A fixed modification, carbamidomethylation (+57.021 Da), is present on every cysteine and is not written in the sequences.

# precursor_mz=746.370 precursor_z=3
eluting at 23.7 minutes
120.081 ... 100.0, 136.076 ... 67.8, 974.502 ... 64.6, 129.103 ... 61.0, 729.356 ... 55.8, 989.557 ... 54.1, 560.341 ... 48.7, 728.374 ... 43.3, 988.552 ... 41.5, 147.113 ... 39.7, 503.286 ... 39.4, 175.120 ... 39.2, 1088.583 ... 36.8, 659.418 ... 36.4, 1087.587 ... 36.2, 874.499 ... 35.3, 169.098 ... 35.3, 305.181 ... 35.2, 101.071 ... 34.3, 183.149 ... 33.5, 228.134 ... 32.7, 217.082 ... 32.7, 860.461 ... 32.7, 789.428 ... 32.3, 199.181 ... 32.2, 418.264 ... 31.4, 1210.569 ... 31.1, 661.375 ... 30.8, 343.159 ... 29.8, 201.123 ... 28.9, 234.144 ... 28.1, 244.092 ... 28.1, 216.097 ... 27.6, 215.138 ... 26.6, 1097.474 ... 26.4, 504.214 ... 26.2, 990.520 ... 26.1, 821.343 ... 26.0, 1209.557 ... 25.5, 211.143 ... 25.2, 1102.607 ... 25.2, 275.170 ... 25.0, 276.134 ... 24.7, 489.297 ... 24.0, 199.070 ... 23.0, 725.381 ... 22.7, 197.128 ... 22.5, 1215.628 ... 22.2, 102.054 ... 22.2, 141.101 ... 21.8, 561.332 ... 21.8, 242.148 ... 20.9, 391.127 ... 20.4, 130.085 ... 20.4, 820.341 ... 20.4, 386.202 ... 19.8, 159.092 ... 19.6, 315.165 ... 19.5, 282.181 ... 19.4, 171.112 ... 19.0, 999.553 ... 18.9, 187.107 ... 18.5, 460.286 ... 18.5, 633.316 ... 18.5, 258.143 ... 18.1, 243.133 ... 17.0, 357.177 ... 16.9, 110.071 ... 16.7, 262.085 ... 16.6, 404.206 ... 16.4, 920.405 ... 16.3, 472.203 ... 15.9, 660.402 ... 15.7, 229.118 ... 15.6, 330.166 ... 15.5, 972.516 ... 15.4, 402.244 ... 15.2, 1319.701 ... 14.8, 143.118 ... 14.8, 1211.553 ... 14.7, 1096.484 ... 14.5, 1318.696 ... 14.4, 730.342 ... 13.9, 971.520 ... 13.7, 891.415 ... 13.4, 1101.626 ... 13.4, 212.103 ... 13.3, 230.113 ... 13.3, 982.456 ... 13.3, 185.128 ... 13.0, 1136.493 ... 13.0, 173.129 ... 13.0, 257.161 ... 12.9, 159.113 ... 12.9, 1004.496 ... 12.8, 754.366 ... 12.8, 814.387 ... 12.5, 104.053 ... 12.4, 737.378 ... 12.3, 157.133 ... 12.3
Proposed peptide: M[Oxidation]NEISTQ[Deamidated]VSELNSQVAALASK 90%
PTMs: oxidation on M1 and deamidation on Q7
Monoisotopic mass: 2236.0893 Da
Share of listed intensity explained: 29%
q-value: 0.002
Protein: Major outer membrane lipoprotein Lpp (lpp, Q9KNA6)
Position in protein: 68-88
Species: Vibrio cholerae
Annotation: y1-H2O 129.103 | y6 560.341 | y10 988.552 | y1 147.113 | y7 659.418 | y9 874.499 | y3 305.181 | immonium Q 101.071 | y4 418.264 | y4-NH3^2+ 201.123 | y2 234.144 | b4 504.214 | b7 821.343 | y5 489.297 | immonium E 102.054 | b3 391.127 | y1-NH3 130.085 | SQVA internal 386.202 | LNS internal 315.165 | NEI internal 357.177 | b2 262.085 | b8 920.405 | EIS internal 330.166 | y10-NH3 isotope 972.516 | y10-NH3 971.520 | y11 1101.626 | b10 1136.493 | immonium M 104.053

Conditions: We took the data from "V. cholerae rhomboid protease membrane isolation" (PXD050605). Sample species: Vibrio cholerae O1 biovar El Tor str. N16961. Conditions of this sample: strain: N16961; material: membrane fraction; fraction: gel band 10. The digest was prepared with trypsin. Spectrometer: Orbitrap Fusion Lumos.